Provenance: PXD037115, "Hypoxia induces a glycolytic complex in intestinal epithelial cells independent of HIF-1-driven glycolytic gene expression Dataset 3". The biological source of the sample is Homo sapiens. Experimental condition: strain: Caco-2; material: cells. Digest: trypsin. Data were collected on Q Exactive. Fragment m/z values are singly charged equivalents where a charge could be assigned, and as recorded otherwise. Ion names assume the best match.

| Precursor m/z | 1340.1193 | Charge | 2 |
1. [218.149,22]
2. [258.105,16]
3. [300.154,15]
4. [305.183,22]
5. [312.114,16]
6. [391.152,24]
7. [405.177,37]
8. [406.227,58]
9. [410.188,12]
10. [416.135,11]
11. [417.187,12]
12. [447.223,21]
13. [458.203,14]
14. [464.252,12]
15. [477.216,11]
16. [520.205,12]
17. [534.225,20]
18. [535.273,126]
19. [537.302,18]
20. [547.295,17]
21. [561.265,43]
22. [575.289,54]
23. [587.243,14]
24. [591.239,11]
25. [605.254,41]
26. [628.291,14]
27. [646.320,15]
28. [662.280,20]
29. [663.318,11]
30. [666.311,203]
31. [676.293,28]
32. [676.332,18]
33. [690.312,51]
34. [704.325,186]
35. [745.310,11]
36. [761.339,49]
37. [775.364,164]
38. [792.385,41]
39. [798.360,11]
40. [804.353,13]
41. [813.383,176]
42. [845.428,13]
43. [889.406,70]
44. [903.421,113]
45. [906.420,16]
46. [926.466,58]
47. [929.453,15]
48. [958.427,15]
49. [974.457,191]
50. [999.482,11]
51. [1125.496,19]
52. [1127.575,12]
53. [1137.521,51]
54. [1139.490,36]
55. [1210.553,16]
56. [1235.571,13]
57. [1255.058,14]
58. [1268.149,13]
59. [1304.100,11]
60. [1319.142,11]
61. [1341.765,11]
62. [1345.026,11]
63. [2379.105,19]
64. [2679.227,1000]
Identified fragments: [(218.149, "y2"), (300.154, "b3"), (305.183, "y3"), (405.177, "internal EFQ"), (406.227, "y4"), (447.223, "b4"), (535.273, "y5"), (575.289, "b5"), (666.311, "y6"), (676.332, "a6"), (704.325, "b6"), (775.364, "b7"), (813.383, "y7"), (903.421, "b8"), (926.466, "y8"), (974.457, "b9"), (1137.521, "b10"), (1304.100, "y23²⁺"), (2379.105, "y21")]
Proposed peptides:
* AVEFQEAQAYADDNSLLFMETSAK selected as M+1 (80%)
* AVEFQEAQAYADDN[+0.9840]SLLFMETSAK (5%)
Protein match: Ras-related protein Rab-5C (RAB5C, P51148)
Residues: 143-166
Organism: Homo sapiens
Measured neutral mass: 2678.224 Da (M+1 peak)